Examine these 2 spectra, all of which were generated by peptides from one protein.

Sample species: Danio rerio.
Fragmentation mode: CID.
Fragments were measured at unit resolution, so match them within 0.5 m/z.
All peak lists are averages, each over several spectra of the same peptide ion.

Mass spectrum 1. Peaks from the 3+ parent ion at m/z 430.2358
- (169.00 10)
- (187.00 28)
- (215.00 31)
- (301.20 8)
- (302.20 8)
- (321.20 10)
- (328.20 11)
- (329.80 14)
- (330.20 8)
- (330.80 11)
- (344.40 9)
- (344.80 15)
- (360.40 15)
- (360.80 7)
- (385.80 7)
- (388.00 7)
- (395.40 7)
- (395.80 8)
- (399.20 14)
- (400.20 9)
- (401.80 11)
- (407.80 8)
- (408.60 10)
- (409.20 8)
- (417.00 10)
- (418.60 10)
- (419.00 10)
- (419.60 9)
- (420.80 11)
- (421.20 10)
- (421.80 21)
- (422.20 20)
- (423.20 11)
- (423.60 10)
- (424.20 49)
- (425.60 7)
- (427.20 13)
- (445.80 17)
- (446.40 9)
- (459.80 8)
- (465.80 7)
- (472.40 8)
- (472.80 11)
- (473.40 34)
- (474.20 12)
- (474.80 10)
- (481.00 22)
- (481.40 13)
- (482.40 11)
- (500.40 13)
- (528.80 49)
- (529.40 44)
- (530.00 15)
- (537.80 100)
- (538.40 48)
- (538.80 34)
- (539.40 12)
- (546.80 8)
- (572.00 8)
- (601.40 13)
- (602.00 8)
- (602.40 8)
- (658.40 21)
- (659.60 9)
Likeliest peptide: DVLATMGQLNVK, probability 99%
Peak labels: b2 215.00, y5++ 301.20, b3 328.20, y6++ 329.80, b7++ 344.80, y3 360.40, y7++ 395.40, b4 399.20, prec-H2O+++ 424.20, y8++ 445.80, y4 473.40, y4 isotope 474.20, y9++ 481.40, b5 500.40, y10++ 537.80, b11++ 572.00, y5 601.40, y6 658.40, y6 isotope 659.60

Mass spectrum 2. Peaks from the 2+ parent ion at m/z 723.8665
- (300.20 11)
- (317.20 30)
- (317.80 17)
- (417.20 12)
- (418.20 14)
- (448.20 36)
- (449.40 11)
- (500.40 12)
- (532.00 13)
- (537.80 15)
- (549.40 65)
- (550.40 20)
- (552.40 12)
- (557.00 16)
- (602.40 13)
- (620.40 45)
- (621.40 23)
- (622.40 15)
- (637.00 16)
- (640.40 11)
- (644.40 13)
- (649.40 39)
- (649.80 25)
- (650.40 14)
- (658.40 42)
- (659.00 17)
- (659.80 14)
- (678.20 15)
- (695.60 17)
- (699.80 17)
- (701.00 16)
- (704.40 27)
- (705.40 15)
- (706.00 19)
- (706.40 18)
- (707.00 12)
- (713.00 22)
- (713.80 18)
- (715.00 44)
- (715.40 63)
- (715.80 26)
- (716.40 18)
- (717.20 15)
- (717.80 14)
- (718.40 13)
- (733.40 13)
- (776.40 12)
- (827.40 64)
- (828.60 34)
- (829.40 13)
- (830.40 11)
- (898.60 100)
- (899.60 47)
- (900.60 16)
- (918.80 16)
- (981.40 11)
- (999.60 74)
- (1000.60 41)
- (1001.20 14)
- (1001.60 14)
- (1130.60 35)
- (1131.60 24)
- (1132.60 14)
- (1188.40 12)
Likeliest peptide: DDLRDVLATMGQL, probability 99%
Peak labels: y3-NH3 300.20, y3 317.20, y4 448.20, y4 isotope 449.40, b4 500.40, y5 549.40, y5 isotope 550.40, y10++ 552.40, y6-H2O 602.40, y6 620.40, y6 isotope 621.40, b12++ 658.40, prec-H2O++ 715.00, y7 733.40, b7 827.40, b7 isotope 828.60, b8 898.60, b8 isotope 899.60, b9 999.60, b9 isotope 1000.60, b10 1130.60, b10 isotope 1131.60

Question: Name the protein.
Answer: Myosin regulatory light chain 2, skeletal muscle isoform B (mylpfb, Q66I73).

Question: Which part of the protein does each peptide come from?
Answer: DDLRDVLATMGQL (49-61), DVLATMGQLNVK (53-64).

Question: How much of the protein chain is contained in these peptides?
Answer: Coverage by residue: 16 of 170 (9%).